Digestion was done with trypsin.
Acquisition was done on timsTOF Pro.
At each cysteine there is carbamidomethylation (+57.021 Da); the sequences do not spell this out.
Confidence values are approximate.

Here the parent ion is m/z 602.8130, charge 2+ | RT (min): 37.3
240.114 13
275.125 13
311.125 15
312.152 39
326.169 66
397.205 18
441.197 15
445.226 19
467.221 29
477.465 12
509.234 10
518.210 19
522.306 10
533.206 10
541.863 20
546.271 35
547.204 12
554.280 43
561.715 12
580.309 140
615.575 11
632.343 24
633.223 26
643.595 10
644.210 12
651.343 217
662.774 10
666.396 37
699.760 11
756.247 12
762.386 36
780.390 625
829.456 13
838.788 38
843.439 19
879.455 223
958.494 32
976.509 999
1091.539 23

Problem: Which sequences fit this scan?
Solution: LDPVEALRYE (0.99)

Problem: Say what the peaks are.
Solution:
311.125	y2
326.169	b3
397.205	int(PVEA)
441.197	int(DPVE)
467.221	y3
546.271	y9 2+
554.280	b5
580.309	y4
651.343	y5
666.396	int(PVEALR)
762.386	y6-H2O
780.390	y6
879.455	y7
958.494	y8-H2O
976.509	y8
1091.539	y9

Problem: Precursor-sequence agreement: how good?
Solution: Calc. m/z 602.8141, error -1.7 ppm.

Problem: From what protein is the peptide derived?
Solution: Lipoprotein releasing system transmembrane protein lolE (CCNA_02007, A0A0H3C9A2), residues 417 to 426.

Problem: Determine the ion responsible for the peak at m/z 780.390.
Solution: Identity of m/z 780.390: y6 - the last 6 residues (EALRYE), charge 1+.

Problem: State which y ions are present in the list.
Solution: y2, y3, y4, y5, y6, y7, y8 and y9.